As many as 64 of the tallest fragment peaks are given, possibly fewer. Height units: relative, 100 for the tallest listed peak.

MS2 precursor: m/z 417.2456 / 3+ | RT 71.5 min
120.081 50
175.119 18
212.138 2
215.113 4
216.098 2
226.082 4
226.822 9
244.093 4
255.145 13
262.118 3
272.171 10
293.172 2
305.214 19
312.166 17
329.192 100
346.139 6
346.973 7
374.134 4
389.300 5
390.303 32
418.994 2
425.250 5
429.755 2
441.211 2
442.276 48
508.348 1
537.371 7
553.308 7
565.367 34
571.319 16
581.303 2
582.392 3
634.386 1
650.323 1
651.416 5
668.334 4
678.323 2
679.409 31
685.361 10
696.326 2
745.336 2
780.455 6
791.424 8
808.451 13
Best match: [TMTpro]-LFNELGPR [very high, 99%]
Modified residues: a TMTpro tag on the N-terminus
Elemental formula: C51[13C]7H93N13[15N]2O15
Calculated monoisotopic mass: 1248.7151 Da
Mass error: -0.1 ppm
Share of listed intensity explained: 89%
Measured neutral mass: 1248.715 Da
Ion assignments: 120.081 = F immonium, 175.119 = y1, 216.098 = int NE-28, 226.082 = int NE-18, 244.093 = int NE, 255.145 = y2-17, 262.118 = int FN, 272.171 = y2, 305.214 = cleaved tag, 312.166 = y3-17, 329.192 = y3, 390.303 = a1, 425.250 = y4-17, 442.276 = y4, 537.371 = a2, 553.308 = y5-18, 565.367 = b2, 571.319 = y5, 651.416 = a3, 668.334 = y6-17, 679.409 = b3, 685.361 = y6, 780.455 = a4, 791.424 = b4-17, 808.451 = b4

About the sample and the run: Proteins were cut into peptides with trypsin. Instrument: Orbitrap Fusion Lumos.